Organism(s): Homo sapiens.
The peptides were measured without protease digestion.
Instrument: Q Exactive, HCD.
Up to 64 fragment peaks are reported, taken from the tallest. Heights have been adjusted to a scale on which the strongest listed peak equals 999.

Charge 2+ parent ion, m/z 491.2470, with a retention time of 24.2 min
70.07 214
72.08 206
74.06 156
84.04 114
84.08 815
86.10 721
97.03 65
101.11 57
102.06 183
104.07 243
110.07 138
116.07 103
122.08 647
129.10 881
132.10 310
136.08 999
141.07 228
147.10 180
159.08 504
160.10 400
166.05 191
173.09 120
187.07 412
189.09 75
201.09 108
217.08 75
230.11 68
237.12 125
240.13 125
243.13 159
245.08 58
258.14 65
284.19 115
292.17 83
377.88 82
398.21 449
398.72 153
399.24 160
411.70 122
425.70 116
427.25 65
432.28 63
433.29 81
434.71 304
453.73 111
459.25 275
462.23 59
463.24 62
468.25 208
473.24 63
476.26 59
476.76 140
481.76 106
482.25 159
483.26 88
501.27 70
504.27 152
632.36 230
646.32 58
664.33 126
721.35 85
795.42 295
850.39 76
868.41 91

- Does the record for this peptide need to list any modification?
  Modifications to report: none.

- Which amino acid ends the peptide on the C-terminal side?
  L/I, that is, leucine or isoleucine.

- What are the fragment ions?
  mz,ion
132.10,y1 +L
504.27,y4 +KDE
632.36,y5 +K
795.42,y6 +Y
398.21,y6²⁺
187.07,b2 +GE
721.35,b6
850.39,b7 +E
425.70,b7²⁺
243.13,y2-H2O
453.73,y7-H2O²⁺
159.08,a2
482.25,precursor-H2O²⁺
84.04,imm. E-H2O
84.08,imm. K-NH3
86.10,imm. L/I
101.11,imm. K
102.06,imm. E
136.08,imm. Y

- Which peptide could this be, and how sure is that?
  GEYKKDEL (0.99)

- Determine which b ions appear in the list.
  b2, b6 and b7.

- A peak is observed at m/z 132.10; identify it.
  m/z 132.10 = y1; the last residue (L), charge 1+.

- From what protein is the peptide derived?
  Poly [ADP-ribose] polymerase tankyrase-1 (TNKS, O95271), residues 332 to 339; the same sequence is also encoded elsewhere (other genes: 1).